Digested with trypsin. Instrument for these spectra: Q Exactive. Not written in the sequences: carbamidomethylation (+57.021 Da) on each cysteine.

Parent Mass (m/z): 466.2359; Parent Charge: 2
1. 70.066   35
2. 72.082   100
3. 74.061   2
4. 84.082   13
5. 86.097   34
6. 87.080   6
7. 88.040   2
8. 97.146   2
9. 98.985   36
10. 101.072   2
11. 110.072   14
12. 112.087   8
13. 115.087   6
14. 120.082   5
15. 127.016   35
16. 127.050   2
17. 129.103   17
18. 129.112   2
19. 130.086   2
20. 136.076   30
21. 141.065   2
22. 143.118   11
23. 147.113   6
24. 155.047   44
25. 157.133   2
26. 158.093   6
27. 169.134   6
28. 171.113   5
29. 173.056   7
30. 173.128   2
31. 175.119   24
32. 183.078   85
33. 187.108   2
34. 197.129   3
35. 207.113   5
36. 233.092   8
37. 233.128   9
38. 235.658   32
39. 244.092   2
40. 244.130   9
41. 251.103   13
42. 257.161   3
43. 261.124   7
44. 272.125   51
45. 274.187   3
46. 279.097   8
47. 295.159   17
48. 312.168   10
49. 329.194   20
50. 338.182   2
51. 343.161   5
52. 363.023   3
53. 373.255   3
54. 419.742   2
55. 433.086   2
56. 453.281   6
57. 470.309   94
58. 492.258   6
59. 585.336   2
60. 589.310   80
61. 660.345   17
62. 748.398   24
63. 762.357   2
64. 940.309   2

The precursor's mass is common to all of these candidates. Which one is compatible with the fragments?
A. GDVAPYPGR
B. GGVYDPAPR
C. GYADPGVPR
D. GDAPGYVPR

A, GDVAPYPGR. Matched b and y ions stand at 9 for A, 1 for B, 1 for C and 3 for D.

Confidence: very high
Peak labels: 70.066 is Imm-P; 72.082 is Imm-V; 88.040 is Imm-D; 112.087 is Imm-R-NH3; 136.076 is Imm-Y; 143.118 is internal VA-CO; 155.047 is b2-H2O; 158.093 is y1-NH3; 171.113 is internal VA; 173.056 is b2; 175.119 is y1; 233.128 is internal PY-CO; 244.130 is a3; 261.124 is internal PY; 272.125 is b3; 295.159 is y5++; 312.168 is y3-NH3; 329.194 is y3; 343.161 is b4; 492.258 is y4; 589.310 is y5; 660.345 is y6